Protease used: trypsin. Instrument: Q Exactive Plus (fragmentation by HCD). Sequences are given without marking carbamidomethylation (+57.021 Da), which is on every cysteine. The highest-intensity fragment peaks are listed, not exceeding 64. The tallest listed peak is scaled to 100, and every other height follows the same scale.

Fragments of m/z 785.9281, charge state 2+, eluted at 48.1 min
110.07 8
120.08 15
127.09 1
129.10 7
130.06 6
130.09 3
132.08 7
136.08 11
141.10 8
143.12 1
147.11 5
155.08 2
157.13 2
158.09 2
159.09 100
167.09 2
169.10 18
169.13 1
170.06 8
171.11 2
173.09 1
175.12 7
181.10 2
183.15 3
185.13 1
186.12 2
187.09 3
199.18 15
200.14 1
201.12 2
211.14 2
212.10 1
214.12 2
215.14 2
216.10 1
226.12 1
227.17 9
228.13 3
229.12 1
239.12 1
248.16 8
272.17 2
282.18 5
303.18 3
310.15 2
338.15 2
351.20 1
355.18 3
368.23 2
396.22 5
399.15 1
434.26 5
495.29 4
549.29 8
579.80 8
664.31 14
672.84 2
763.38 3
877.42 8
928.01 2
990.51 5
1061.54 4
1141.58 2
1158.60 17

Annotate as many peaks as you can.
129.10: y1-H2O | 130.09: y1-NH3 | 141.10: PA-CO internal | 147.11: y1 | 157.13: AI-CO internal | 159.09: immonium W | 169.10: PA internal | 185.13: AI internal | 186.12: NV-CO internal | 199.18: a2 | 200.14: IN-CO internal | 201.12: VT internal | 214.12: NV internal | 227.17: b2 | 228.13: IN internal | 248.16: y2 | 282.18: PAI internal | 355.18: WPA internal | 396.22: PAIN internal | 434.26: y4 | 495.29: PAINV internal | 549.29: y5 | 579.80: y11++ | 664.31: y6 | 672.84: y12++ | 763.38: y7 | 877.42: y8 | 990.51: y9 | 1061.54: y10 | 1141.58: y11-NH3 | 1158.60: y11

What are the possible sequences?
LLWPAINVN[Deamidated]DSVTK (99%)